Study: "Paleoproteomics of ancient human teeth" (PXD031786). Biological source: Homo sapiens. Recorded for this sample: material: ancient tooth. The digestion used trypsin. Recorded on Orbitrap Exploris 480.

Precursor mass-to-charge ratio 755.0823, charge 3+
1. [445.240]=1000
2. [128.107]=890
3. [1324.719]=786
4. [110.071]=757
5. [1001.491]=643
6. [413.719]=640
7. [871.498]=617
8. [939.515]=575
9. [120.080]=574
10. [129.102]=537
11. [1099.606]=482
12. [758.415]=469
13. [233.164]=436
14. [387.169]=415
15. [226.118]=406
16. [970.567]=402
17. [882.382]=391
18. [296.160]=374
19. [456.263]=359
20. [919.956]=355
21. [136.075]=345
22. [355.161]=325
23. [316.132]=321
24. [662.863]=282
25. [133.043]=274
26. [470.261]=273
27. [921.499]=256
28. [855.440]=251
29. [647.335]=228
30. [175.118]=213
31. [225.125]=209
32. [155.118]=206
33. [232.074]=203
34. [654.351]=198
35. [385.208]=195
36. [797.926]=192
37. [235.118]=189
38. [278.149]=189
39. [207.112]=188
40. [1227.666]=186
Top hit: HPIK[Formyl]HQGLPQEVLNENLLR
Reliability: likely
Observed mass: 2262.225 Da
What each peak is: 175.118 y1; 758.415 y6; 871.498 y7; 970.567 y8; 1099.606 y9; 1227.666 y10; 1324.719 y11; 662.863 y11(2+); 235.118 b2; 385.208 b6(2+); 413.719 b7(2+); 939.515 b8; 470.261 b8(2+); 647.335 b11(2+); 654.351 y11-17(2+); 921.499 b8-18; 226.118 int(PQ); 355.161 int(PQE); 110.071 immonium H